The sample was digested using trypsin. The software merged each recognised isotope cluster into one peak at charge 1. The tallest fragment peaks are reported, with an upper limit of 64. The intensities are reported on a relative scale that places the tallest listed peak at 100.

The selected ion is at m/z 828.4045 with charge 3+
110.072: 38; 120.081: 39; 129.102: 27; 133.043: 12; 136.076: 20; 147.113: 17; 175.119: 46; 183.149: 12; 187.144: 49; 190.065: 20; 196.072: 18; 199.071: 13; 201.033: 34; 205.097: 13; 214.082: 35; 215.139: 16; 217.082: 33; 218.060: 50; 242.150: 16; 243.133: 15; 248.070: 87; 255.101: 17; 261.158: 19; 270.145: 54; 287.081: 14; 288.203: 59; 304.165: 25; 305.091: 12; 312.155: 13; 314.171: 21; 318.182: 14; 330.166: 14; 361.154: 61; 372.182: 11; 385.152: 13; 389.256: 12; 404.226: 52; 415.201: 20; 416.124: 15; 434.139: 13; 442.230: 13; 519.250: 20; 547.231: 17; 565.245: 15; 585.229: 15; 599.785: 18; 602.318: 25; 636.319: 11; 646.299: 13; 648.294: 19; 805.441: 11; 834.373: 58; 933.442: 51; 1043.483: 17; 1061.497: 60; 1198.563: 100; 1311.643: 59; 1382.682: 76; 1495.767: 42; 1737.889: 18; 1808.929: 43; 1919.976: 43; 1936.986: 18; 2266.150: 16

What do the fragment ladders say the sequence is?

A precursor at m/z 828.4045 with charge 3+ means a neutral mass of 2482.192 Da.

y-ion series, C-terminus onward, starting at 19.018 (water plus a proton):
y1 175.119: +156.101 = R
y3 404.226: +229.107 = perhaps Q + T (order unknown)
y4 519.250: +115.024 = D
y5 648.294: +129.044 = E
y6 834.373: +186.079 = W
y7 933.442: +99.069 = V
y8 1061.497: +128.055 = Q
y9 1198.563: +137.066 = H
y10 1311.643: +113.080 = L/I
y11 1382.682: +71.039 = A
y12 1495.767: +113.085 = L/I
y14 1737.889: +242.122 = perhaps E + L/I, or K + N (order unknown)
y15 1808.929: +71.040 = A
y16 1936.986: +128.057 = Q
y? 2266.150: +329.164 = a gap that this step does not resolve
MH+ minus the last y ion: 217.05 = perhaps C(+57.02) + G (order unknown)

b series, reading in from the N-terminus, initial value a proton (1.007):
b2 218.060: +217.053 = perhaps C(+57.02) + G (order unknown)
b3 305.091: +87.031 = S
b4 434.139: +129.048 = E

Given the precursor mass, the b ion at 434.139 and the y ion at 1936.986 break bonds that are 113.08 apart: L/I

Reading, N- to C-terminus: [217.053 Da]SELQA[242.122 Da]LALHQVWED[229.107 Da]R (unresolved stretches are given as masses). I and L are not distinguished.

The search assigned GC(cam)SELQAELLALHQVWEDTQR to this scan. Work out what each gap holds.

- GC(cam): calculated 217.052, observed 217.053
- EL: calculated 242.127, observed 242.122
- TQ: calculated 229.106, observed 229.107
Whole peptide: calculated 2482.191 Da, measured 2482.192.

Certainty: near certain, 99%
Peaks accounted for:
* 1198.563 = y9+
* 248.070 = internal C(cam)S
* 1382.682 = y11+
* 1061.497 = y8+
* 1311.643 = y10+
* 834.373 = y6+
* 404.226 = y3+
* 933.442 = y7+
* 218.060 = b2+
* 175.119 = y1+
* 1808.929 = y15+
* 1919.976 = y16-NH3+
* 1495.767 = y12+
* 110.072 = imm(H)
* 217.082 = internal SE
* 314.171 = internal AEL
* 190.065 = a2+
* 519.250 = y4+
* 415.201 = internal VWE
* 648.294 = y5+
* 1737.889 = y14+
* 599.785 = y9++
* 1936.986 = y16+
* 1043.483 = y8-H2O+
* 242.150 = internal LQ
* 215.139 = internal EL-CO
* 2266.150 = y19+
* 416.124 = b4-H2O+
* 243.133 = internal EL
* 330.166 = internal SEL
* 287.081 = b3-H2O+
* 434.139 = b4+
* 442.230 = internal ELQA
* 312.155 = internal SEL-H2O
* 199.071 = internal SE-H2O
* 305.091 = b3+
* 133.043 = imm(C(cam))